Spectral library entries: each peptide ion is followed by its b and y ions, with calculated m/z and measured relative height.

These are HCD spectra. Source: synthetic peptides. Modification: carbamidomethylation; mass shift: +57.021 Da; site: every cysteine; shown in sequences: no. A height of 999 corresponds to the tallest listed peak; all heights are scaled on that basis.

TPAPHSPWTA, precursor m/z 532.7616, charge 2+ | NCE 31
mz 191.103 | h 999 | label y2; mz 199.108 | h 390 | label b2; mz 270.145 | h 250 | label b3; mz 344.674 | h 90 | label b7++; mz 377.182 | h 30 | label y3
mz 437.714 | h 430 | label b8++; mz 474.235 | h 210 | label y4; mz 482.238 | h 300 | label y9++; mz 488.238 | h 190 | label b9++; mz 504.257 | h 150 | label b5
mz 561.267 | h 130 | label y5; mz 591.289 | h 400 | label b6; mz 688.341 | h 160 | label b7; mz 698.326 | h 90 | label y6; mz 795.378 | h 240 | label y7
mz 866.416 | h 230 | label y8; mz 874.421 | h 659 | label b8; mz 963.468 | h 90 | label y9

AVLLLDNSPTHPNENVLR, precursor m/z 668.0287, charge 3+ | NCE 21
mz 171.113 | h 240 | label b2; mz 284.197 | h 440 | label b3; mz 397.281 | h 260 | label b4; mz 421.230 | h 10 | label y7++; mz 510.365 | h 100 | label b5
mz 588.810 | h 120 | label y10++; mz 625.392 | h 20 | label b6; mz 632.326 | h 100 | label y11++; mz 689.347 | h 180 | label y12++; mz 746.861 | h 709 | label y13++
mz 803.403 | h 999 | label y14++; mz 826.467 | h 10 | label b8; mz 841.453 | h 30 | label y7; mz 859.945 | h 470 | label y15++; mz 916.487 | h 310 | label y16++

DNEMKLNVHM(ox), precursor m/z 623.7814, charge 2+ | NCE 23
mz 166.053 | h 338 | label y1; mz 230.077 | h 226 | label b2; mz 303.112 | h 516 | label y2; mz 359.120 | h 548 | label b3; mz 402.181 | h 113 | label y3
mz 444.725 | h 161 | label y7++; mz 490.160 | h 210 | label b4; mz 509.246 | h 242 | label y8++; mz 516.224 | h 274 | label y4; mz 541.258 | h 999 | label b9++
mz 566.268 | h 822 | label y9++; mz 629.308 | h 580 | label y5; mz 731.339 | h 145 | label b6; mz 757.403 | h 354 | label y6; mz 845.382 | h 64 | label b7
mz 888.443 | h 338 | label y7; mz 944.451 | h 370 | label b8; mz 1017.486 | h 64 | label y8; mz 1081.510 | h 210 | label b9

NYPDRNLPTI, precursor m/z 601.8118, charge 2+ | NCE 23
mz 132.102 | h 20 | label y1; mz 233.150 | h 10 | label y2; mz 278.114 | h 290 | label b2; mz 330.202 | h 340 | label y3; mz 375.166 | h 10 | label b3
mz 437.214 | h 30 | label b7++; mz 463.259 | h 549 | label y8++; mz 485.741 | h 50 | label b8++; mz 536.265 | h 80 | label b9++; mz 544.790 | h 50 | label y9++
mz 760.337 | h 20 | label b6; mz 828.457 | h 20 | label y7; mz 873.421 | h 400 | label b7; mz 925.510 | h 999 | label y8; mz 1071.522 | h 20 | label b9

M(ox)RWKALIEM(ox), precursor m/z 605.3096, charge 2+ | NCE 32
mz 166.053 | h 999 | label y1; mz 295.096 | h 454 | label y2; mz 304.144 | h 57 | label b2; mz 345.181 | h 91 | label b5++; mz 401.723 | h 318 | label b6++
mz 408.180 | h 136 | label y3; mz 458.265 | h 193 | label b7++; mz 490.223 | h 45 | label b3; mz 521.264 | h 68 | label y4; mz 522.787 | h 238 | label b8++
mz 531.792 | h 79 | label y8++; mz 592.301 | h 34 | label y5; mz 618.318 | h 170 | label b4; mz 689.355 | h 250 | label b5; mz 802.439 | h 500 | label b6
mz 906.475 | h 23 | label y7; mz 915.523 | h 556 | label b7; mz 1044.566 | h 182 | label b8; mz 1062.576 | h 11 | label y8

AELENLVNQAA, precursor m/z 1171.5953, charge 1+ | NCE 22
mz 403.194 | h 70 | label y4; mz 502.262 | h 110 | label y5; mz 557.257 | h 70 | label b5; mz 615.346 | h 90 | label y6; mz 670.341 | h 390 | label b6
mz 729.389 | h 90 | label y7; mz 769.409 | h 639 | label b7; mz 883.452 | h 220 | label b8; mz 1011.511 | h 889 | label b9; mz 1082.548 | h 999 | label b10

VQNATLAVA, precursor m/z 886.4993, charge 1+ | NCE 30
mz 228.134 | h 999 | label b2; mz 342.177 | h 759 | label b3; mz 413.214 | h 739 | label b4; mz 514.262 | h 240 | label b5; mz 627.346 | h 410 | label b6
mz 698.383 | h 679 | label b7; mz 797.452 | h 310 | label b8